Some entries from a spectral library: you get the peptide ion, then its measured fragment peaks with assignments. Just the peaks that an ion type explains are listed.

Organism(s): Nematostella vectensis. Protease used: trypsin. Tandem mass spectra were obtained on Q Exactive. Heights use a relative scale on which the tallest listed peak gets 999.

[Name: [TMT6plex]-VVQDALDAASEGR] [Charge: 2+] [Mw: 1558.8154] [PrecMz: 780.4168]
|mass/charge|I|annotation|
|-----|-----|-----|
|101.071|33|imm. Q|
|102.055|38|imm. E|
|112.087|136|imm. R-NH3|
|157.108|35|y1-H2O|
|158.092|183|y1-NH3|
|175.119|341|y1|
|187.071|33|DA internal|
|215.113|129|y2-NH3|
|217.081|44|SE internal|
|228.134|34|VQ internal|
|230.170|999|intact tag|
|232.140|547|y2|
|244.092|33|QD internal|
|300.155|36|DAL internal|
|301.243|485|a1|
|329.238|651|b1|
|361.182|46|y3|
|400.311|61|a2|
|428.306|304|b2|
|431.187|55|y4-NH3|
|448.214|37|y4|
|519.251|40|y5|
|556.364|131|b3|
|590.288|842|y6|
|671.391|371|b4|
|705.312|64|y7|
|742.429|269|b5|
|818.397|34|y8|
|855.514|124|b6|
|889.436|312|y9|
|970.538|307|b7|
|1004.461|88|y10|
|1041.575|64|b8|
|1112.609|43|b9|
|1132.519|65|y11|
|1231.589|110|y12|
$$$$
Probability: 99%

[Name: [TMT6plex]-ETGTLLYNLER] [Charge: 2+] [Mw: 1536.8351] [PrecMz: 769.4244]
|mass/charge|I|annotation|
|-----|-----|-----|
|102.055|66|imm. E|
|112.087|82|imm. R-NH3|
|136.075|404|imm. Y|
|158.092|126|y1-NH3|
|175.118|999|y1|
|230.169|726|intact tag|
|287.134|80|y2-NH3|
|304.160|54|y2|
|331.216|187|a1|
|359.211|349|b1|
|391.196|66|LYN internal|
|400.217|52|y3-NH3|
|514.259|71|y4-NH3|
|618.325|197|b4|
|694.349|53|y5|
|703.415|54|a5|
|731.410|307|b5|
|807.430|51|y6|
|844.493|348|b6|
|1007.556|84|b7|
|1078.579|58|y9|
|1121.604|72|b8|
|1179.631|125|y10|
$$$$
Probability: 99%

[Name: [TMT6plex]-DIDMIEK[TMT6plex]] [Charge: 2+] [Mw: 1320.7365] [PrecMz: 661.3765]
|mass/charge|I|annotation|
|-----|-----|-----|
|102.055|51|imm. E|
|104.053|75|imm. M|
|230.169|999|intact tag|
|345.196|605|b1|
|360.157|24|IDM internal|
|376.274|480|y1|
|430.285|120|a2|
|458.279|161|b2|
|505.316|303|y2|
|573.306|880|b3|
|618.400|191|y3|
|652.368|90|precursor-H2O²⁺|
|676.349|44|a4|
|704.345|415|b4|
|749.440|488|y4|
|789.435|82|a5|
|817.429|279|b5|
|864.465|233|y5|
|918.476|27|a6|
|946.471|239|b6|
|977.549|217|y6|
$$$$
Probability: 99%

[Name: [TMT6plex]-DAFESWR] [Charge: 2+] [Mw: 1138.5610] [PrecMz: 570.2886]
|mass/charge|I|annotation|
|-----|-----|-----|
|102.055|135|imm. E|
|112.087|163|imm. R-NH3|
|120.081|152|imm. F|
|158.092|265|y1-NH3|
|159.091|821|imm. W|
|175.118|999|y1|
|230.169|488|intact tag|
|344.171|194|y2-NH3|
|345.196|380|b1|
|361.197|96|y2|
|388.238|85|a2|
|416.232|296|b2|
|431.202|85|y3-NH3|
|448.229|415|y3|
|535.306|123|a3|
|561.275|72|precursor-H2O²⁺|
|563.301|363|b3|
|664.348|140|a4|
|692.342|700|b4|
|724.339|111|y5|
|751.379|144|a5|
|761.364|239|b5-H2O|
|779.374|569|b5|
|795.375|680|y6|
$$$$
Probability: 99%

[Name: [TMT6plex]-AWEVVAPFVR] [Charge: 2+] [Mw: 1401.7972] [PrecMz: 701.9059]
|mass/charge|I|annotation|
|-----|-----|-----|
|120.081|256|imm. F|
|159.091|177|imm. W|
|175.118|871|y1|
|230.170|999|intact tag|
|245.128|138|PF internal|
|257.160|96|y2-NH3|
|273.211|308|a1|
|301.207|580|b1|
|487.283|236|b2|
|501.281|184|y4-NH3|
|518.308|116|y4|
|572.318|125|y5-NH3|
|616.327|486|b3|
|688.408|117|y6|
|715.395|583|b4|
|787.477|220|y7|
|814.461|377|b5|
|885.502|624|b6|
|916.519|331|y8|
|1102.593|311|y9|
|1129.620|131|b8|
$$$$
Probability: 99%